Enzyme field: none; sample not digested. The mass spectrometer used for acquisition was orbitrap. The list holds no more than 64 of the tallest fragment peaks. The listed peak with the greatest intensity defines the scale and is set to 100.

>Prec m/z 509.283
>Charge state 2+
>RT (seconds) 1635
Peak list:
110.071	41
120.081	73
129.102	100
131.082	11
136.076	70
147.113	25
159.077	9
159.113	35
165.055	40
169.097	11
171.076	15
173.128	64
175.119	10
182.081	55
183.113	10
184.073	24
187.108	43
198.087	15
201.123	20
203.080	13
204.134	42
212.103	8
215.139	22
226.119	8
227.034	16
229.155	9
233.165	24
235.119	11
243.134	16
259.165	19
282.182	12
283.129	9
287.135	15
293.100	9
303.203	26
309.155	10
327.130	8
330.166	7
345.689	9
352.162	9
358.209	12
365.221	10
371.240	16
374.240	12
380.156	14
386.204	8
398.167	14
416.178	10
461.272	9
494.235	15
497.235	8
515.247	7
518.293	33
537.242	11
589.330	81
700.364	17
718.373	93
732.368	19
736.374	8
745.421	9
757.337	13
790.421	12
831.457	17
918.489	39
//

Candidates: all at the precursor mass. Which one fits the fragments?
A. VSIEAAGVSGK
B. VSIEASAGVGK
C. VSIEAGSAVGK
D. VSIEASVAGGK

C = VSIEAGSAVGK. A count of matched b and y ions gives 8 for A, 9 for B, 11 for C and 8 for D.

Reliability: almost certain, 99%
Fragment annotation: 129.102 (y_1-H2O), 147.113 (y_1), 159.113 (a_2), 169.097 (b_2-H2O), 187.108 (b_2), 204.134 (y_2), 282.182 (b_3-H2O), 287.135 (AGSA internal), 303.203 (y_3), 330.166 (SIE internal), 374.240 (y_4), 461.272 (y_5), 518.293 (y_6), 589.330 (y_7), 700.364 (y_8-H2O), 718.373 (y_8), 831.457 (y_9), 918.489 (y_10)